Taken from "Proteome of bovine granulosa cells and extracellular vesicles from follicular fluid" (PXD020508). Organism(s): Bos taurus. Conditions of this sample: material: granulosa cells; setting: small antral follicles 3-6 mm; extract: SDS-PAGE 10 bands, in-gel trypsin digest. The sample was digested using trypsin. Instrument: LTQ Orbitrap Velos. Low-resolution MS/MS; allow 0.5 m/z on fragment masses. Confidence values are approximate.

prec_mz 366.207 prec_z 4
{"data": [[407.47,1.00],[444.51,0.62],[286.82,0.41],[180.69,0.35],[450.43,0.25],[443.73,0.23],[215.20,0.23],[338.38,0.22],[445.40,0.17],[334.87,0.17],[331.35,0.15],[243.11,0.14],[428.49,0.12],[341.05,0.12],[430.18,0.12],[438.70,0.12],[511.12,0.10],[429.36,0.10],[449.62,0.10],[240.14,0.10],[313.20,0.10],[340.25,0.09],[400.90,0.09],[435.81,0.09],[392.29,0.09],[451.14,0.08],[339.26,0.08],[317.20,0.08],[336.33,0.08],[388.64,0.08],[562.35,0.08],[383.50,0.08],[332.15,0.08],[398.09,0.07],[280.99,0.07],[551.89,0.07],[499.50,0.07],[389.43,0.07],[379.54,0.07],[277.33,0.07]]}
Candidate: LEAKYPVVSDGKR [99%]
Formula: C65H108N18O20
Calculated mass: 1460.7987 Da
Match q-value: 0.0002
Observed mass: 1460.799 Da
Residues the ladder does not order: L1-E2, A3-K4, P6-V7, S9-D10, G11-R13
Identified fragments: 180.69 [y3^2+]; 243.11 [b2]; 286.82 [y8^3+]; 331.35 [y6^2+]; 341.05 [y9^3+]; 407.47 [y11^3+]; 451.14 [b8^2+]; 511.12 [y9^2+]; 551.89 [b10^2+]; 562.35 [y5]